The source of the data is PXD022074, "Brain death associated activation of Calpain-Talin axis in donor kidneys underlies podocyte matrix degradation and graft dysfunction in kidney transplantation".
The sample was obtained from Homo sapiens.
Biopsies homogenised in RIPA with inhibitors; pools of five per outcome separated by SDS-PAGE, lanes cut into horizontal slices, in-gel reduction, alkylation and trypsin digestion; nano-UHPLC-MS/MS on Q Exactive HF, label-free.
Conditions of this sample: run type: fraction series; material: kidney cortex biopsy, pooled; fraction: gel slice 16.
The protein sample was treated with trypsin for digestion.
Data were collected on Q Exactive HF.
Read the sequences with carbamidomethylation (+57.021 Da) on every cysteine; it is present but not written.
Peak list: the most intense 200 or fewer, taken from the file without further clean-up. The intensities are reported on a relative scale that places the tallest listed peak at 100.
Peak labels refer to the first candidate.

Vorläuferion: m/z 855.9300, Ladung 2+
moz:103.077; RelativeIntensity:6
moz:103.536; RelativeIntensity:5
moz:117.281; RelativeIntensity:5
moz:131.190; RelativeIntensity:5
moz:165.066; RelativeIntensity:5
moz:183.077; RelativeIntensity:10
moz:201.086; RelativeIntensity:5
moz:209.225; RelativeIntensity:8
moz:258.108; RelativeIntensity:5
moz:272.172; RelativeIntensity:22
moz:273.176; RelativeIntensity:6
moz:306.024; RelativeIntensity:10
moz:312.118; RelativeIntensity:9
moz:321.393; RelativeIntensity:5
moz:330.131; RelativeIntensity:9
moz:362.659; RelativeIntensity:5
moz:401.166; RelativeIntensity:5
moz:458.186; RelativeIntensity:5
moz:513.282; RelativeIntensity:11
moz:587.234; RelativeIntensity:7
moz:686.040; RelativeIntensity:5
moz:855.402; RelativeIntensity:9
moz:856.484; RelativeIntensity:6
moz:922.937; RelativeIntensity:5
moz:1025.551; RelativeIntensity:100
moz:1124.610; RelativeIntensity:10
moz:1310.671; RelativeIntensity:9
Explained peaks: 1025.551 y8, 513.282 y8^2, 1124.610 y9, 1310.671 y11, 201.086 b2, 330.131 b3, 401.166 b4, 458.186 b5, 587.234 b6, 183.077 b2-H2O, 312.118 b3-H2O, 258.108 EAG internal
Assignment: [Acetyl]-ASEAGEVPFNHEILR [35%]